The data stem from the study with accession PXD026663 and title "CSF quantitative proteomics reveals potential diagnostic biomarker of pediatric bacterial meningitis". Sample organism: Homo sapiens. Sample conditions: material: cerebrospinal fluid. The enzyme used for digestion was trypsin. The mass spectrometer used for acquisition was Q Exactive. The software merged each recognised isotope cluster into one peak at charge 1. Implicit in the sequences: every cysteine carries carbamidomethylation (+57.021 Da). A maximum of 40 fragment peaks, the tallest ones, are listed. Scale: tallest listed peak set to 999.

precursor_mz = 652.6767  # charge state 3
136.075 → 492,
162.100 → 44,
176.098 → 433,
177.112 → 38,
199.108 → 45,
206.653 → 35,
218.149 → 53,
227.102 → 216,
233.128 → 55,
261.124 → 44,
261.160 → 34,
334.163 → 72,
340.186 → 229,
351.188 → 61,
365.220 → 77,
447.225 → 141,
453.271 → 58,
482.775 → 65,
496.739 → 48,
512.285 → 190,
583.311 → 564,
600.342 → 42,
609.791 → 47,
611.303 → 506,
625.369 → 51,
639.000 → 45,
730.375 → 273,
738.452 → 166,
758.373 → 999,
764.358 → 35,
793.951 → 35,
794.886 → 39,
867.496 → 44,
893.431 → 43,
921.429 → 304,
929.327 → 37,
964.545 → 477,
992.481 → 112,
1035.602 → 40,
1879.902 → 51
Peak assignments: y7 at 764.358; y8 at 893.431; y9 at 992.481; y9++ at 496.739; y14++ at 758.373; b8 at 964.545; b8++ at 482.775
Best candidate: RQRHSVSIVETNLGM[+15.9949]GR (probable)
Mods: oxidation on M15
Chemical formula: C79H138N30O26S
Theoretical neutral mass: 1955.0119 Da
Neutral mass: 1955.008 Da